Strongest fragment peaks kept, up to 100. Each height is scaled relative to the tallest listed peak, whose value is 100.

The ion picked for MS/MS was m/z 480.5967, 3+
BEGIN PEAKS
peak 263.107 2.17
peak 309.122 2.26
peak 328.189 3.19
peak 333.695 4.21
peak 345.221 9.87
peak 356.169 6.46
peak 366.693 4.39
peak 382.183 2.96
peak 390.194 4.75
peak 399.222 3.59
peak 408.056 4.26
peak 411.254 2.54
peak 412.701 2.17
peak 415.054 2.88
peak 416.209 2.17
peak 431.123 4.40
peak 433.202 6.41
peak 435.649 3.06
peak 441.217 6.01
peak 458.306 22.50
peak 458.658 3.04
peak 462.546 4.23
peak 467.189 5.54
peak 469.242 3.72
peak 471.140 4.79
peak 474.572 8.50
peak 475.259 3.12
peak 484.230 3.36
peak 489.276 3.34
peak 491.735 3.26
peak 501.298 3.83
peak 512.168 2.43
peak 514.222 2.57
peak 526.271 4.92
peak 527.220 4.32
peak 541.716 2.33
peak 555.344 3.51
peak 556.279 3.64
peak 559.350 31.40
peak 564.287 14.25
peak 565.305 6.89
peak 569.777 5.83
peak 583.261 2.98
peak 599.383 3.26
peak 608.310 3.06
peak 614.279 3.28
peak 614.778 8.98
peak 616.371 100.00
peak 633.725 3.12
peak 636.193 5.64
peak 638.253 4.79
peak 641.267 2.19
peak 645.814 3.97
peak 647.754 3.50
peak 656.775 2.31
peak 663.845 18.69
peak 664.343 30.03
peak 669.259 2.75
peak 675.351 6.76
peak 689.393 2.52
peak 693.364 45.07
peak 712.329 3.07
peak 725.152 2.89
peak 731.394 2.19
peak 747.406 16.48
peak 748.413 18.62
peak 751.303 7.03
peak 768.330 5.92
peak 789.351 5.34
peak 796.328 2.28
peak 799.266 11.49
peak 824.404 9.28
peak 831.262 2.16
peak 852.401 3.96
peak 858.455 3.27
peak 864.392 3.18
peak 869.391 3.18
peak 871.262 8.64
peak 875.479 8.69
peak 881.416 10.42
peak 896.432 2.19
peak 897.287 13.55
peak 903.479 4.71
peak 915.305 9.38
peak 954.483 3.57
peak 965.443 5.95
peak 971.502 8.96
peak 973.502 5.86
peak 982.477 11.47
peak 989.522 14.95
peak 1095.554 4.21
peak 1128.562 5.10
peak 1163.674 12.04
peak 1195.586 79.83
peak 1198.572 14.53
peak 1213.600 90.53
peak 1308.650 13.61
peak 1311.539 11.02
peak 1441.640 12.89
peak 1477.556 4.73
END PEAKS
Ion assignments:
y6+	616.371
y11+	1213.600
y11-H2O+	1195.586
b6+	693.364
y5+	559.350
y12++ isotope	664.343
y4+	458.306
y12++	663.845
y7+	747.406
y9+	989.522
y12-H2O+	1308.650
b9+	982.477
b8+	881.416
y3+	345.221
b7+	824.404
y9-H2O+	971.502
y8+	875.479
b5+	565.305
b6-H2O+	675.351
b8++	441.217
b9-NH3+	965.443
b10+	1095.554
y8-NH3+	858.455
b9++	491.735
y3-NH3+	328.189
b8-NH3+	864.392
b7++	412.701
Potential peptides:
#1 LISHNQMGTIIGR | firm
Modifications: none
Calculated monoisotopic mass: 1438.7715 Da
Precursor mass error: -2.2 ppm
Share of listed intensity explained: 60%
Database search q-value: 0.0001
From protein: K Homology domain-containing protein (PDIGIT_LOCUS6228, A0A9W4UE15)
Position in protein: 269-281
Protein's organism: Periconia digitata
Neutral mass: 1438.768 Da
Peptide ends: one end was not made by the enzyme

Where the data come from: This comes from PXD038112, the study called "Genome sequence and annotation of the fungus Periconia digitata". Origin (species): Periconia digitata. Protease for the digest: trypsin. The data come from timsTOF Pro.